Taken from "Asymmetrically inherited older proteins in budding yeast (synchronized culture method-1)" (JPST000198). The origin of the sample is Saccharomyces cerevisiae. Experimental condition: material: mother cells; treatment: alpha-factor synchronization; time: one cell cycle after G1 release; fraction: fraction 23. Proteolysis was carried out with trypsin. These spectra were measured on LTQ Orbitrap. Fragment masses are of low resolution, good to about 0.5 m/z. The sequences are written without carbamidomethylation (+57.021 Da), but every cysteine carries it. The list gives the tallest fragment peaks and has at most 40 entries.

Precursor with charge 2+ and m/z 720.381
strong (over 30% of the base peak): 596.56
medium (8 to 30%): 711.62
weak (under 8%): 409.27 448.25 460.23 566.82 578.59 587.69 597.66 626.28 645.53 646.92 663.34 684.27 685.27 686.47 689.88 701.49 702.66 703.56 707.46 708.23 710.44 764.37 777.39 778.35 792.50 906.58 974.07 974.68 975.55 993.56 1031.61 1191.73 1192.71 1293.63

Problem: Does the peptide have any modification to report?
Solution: No.

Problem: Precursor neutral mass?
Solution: The value is 1438.747 Da, the product of (m/z − 1.00728) and 2.

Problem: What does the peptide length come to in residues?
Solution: Peptide length = 13 residues.

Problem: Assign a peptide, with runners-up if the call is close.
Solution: FTPTSNFGQSIIK (almost certain)

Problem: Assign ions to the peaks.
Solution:
ion	m/z
y11(2+)	596.56
y6	645.53
y12(2+)	646.92
precursor-H2O(2+)	711.62
y9	993.56
y11	1191.73
y11 iso1	1192.71

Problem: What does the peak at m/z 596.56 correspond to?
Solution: The ion y11(2+) gives the peak at m/z 596.56; it corresponds to the last 11 residues (PTSNFGQSIIK), charge 2+.

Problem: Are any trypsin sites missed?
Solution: None were missed.